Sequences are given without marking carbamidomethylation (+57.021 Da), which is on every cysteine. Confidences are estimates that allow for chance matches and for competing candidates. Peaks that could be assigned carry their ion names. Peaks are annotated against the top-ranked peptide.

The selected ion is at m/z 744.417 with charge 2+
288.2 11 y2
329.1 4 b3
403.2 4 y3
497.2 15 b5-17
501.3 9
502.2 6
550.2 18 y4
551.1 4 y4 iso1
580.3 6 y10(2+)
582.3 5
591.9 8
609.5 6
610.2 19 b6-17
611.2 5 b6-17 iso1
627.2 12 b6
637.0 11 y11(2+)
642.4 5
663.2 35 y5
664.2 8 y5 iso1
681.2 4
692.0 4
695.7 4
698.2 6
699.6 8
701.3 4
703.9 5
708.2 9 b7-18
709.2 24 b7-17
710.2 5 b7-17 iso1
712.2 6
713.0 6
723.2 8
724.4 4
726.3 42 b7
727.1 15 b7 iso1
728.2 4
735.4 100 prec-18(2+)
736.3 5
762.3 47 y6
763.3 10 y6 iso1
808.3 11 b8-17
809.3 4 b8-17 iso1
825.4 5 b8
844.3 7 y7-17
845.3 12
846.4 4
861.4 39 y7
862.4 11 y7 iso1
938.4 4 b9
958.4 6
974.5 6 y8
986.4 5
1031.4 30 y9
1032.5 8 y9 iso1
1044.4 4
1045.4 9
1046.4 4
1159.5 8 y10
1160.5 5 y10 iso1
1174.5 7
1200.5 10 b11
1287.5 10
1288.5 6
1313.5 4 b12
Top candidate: QSLQGLVVLM(+15.99)DIR
Conf.: almost certain
Modifications: oxidation on M10 | Calculated monoisotopic mass: 1486.8177 Da | Bond coverage: 11 of 12 | Neutral mass: 1486.819 Da

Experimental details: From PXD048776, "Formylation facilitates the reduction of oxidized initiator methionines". Material from Escherichia coli was analysed. The sample: method: C18 nanoLC, Orbitrap Fusion Lumos, positive mode, DDA CID. Protein cleavage by trypsin. The peptide ions were fragmented by CID. The fragment scans are low resolution (about ±0.5 m/z).